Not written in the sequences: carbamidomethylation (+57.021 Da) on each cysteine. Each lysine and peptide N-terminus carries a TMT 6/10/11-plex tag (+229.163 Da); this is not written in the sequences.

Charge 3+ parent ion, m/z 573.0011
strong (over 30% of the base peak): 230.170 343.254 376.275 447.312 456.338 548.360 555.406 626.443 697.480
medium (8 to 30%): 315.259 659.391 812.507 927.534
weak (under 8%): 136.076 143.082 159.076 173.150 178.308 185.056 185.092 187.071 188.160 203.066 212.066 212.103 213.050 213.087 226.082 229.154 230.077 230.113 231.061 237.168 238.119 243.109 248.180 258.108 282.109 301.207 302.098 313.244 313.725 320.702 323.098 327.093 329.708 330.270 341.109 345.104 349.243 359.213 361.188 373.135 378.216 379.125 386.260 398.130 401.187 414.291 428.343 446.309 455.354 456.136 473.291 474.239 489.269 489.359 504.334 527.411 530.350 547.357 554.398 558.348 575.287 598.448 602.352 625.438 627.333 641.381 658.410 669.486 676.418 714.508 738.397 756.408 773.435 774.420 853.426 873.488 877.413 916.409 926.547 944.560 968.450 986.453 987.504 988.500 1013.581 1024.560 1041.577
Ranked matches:
1. LIVAADDNQTAK - almost certain
Modified residues: only the fixed ones
Chemical formula: C69[13C]8H131N17[15N]2O24
Error: -0.5 ppm
Explained intensity: 84%
Bond coverage: 11 of 11
Protein match: Sucrase-isomaltase, intestinal (Sis, F8VQM5)
Residues: 1701-1712
Measured neutral mass: 1715.981 Da
What each peak is:
* 447.312 = y2+
* 626.443 = b4+
* 555.406 = b3+
* 548.360 = y3+
* 376.275 = y1+
* 456.338 = b2+
* 230.170 = intact tag
* 343.254 = b1+
* 697.480 = b5+
* 927.534 = b7+
* 812.507 = b6+
* 659.391 = y4-NH3+
* 315.259 = a1+
* 1041.577 = b8+
* 676.418 = y4+
* 428.343 = a2+
* 527.411 = a3+
* 231.061 = int. DD
* 258.108 = int. AAD
* 187.071 = int. AD
* 230.077 = int. DN
* 302.098 = int. ADD
* 530.350 = y3-H2O+
* 329.708 = y4-H2O++
* 598.448 = a4+
* 345.104 = int. DDN
* 203.066 = int. DD-CO
* 243.109 = int. NQ
* 658.410 = y4-H2O+
* 143.082 = int. AA
* 373.135 = int. AADD
* 669.486 = a5+
* 773.435 = y5-NH3+
* 212.103 = int. QT-H2O
* 230.113 = int. QT
* 1013.581 = a8+
* 159.076 = int. AD-CO

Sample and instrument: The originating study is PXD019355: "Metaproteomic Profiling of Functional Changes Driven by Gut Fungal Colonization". The sample is from Mus musculus. Recorded for this sample: material: jejunal tissue. Protease used: trypsin. The mass spectrometer used was Orbitrap Fusion Lumos, with HCD as the fragmentation method.